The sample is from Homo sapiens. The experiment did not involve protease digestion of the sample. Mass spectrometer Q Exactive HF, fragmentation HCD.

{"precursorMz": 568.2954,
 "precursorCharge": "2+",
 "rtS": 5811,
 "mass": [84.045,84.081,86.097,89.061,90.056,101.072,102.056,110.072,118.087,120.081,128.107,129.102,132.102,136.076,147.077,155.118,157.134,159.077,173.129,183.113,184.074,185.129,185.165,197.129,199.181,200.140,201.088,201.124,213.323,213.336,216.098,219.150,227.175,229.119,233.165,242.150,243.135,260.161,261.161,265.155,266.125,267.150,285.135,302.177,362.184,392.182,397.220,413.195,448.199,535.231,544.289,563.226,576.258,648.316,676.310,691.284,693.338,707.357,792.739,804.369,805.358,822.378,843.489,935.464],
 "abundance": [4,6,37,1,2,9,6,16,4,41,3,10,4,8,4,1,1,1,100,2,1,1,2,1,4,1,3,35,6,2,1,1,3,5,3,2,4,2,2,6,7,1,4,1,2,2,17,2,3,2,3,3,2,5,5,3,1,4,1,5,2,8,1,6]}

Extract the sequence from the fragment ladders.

The precursor ion (m/z 568.2954, charge 2+) has a neutral mass of 1134.576 Da.

Starting from water plus a proton (19.018), the y series reads from the C-terminus:
y1 132.102: +113.084 = L/I
y2 260.161: +128.059 = Q
y3 397.220: +137.059 = H
y4 544.289: +147.069 = F
y5 707.357: +163.068 = Y
y6 822.378: +115.021 = D
y7 935.464: +113.086 = L/I
Between the last y ion and the whole peptide (MH+): 200.12 = maybe L/I + S, or T + V; order not shown

So far the sequence reads [200.12]LDYFHQL, with masses in place of the unread parts. I and L are not distinguished.

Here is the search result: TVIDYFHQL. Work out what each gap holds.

The gap of 200.12 is TV, calculated 200.116.
The whole peptide comes to 1134.571 Da, against 1134.576 measured.

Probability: 99%
Matched peaks: y1 = 132.102, y2 = 260.161, y3 = 397.220, y4 = 544.289, y5 = 707.357, y6 = 822.378, y7 = 935.464, b2 = 201.124, y2-H2O = 242.150, y2-NH3 = 243.135, y6-H2O = 804.369, y6-NH3 = 805.358, b2-H2O = 183.113, a2 = 173.129, internal-ID = 229.119, internal-HQ = 266.125, internal-FH = 285.135, internal-IDY = 392.182, internal-FHQ = 413.195, internal-YFH = 448.199, internal-DYFH = 563.226, internal-YFHQ = 576.258, Q-NH3 immonium = 84.045, L/I immonium = 86.097, Q immonium = 101.072, H immonium = 110.072, F immonium = 120.081, Y immonium = 136.076